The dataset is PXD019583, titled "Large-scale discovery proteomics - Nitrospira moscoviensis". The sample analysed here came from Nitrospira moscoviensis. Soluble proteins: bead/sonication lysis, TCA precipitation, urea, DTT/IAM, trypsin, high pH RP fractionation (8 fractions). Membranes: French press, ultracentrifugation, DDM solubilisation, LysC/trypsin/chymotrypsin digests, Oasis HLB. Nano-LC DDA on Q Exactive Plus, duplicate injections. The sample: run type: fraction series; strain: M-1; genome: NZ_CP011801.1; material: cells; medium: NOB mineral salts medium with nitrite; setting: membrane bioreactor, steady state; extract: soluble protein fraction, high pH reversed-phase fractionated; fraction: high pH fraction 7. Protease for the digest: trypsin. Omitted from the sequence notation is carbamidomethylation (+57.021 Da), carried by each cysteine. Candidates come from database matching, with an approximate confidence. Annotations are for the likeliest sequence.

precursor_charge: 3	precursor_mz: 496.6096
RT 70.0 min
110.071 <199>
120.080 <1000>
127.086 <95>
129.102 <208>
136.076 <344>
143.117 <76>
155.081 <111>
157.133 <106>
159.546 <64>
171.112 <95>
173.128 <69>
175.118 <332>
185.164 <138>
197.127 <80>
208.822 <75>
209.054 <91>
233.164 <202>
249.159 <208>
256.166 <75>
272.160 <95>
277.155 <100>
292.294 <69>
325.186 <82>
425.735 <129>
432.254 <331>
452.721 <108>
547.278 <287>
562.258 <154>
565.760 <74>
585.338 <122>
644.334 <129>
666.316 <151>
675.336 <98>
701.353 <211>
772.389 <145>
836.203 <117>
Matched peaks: y1 +R 175.118 | y4 +GTV 432.254 | y5 +D 547.278 | y6 +P 644.334 | y7 +G 701.353 | y8 +A 772.389 | b6-18 585.338 | a2 233.164 | GP-28 internal 127.086 | VA-28 internal 143.117 | GP internal 155.081 | VA internal 171.112 | TVA internal 272.160 | immonium F 120.080
Call: FLTVAALAGPDGTVR, fairly high
Calculated monoisotopic mass: 1486.8144 Da | Precursor error: -5.0 ppm | Explained intensity: 54% | Bonds covered: 6 of 14 | From protein: dITP/XTP pyrophosphatase (NITMOv2_2362, A0A0K2GDU1) | Organism: Nitrospira moscoviensis | Residues the ladder does not order: F1-L7, G12-V14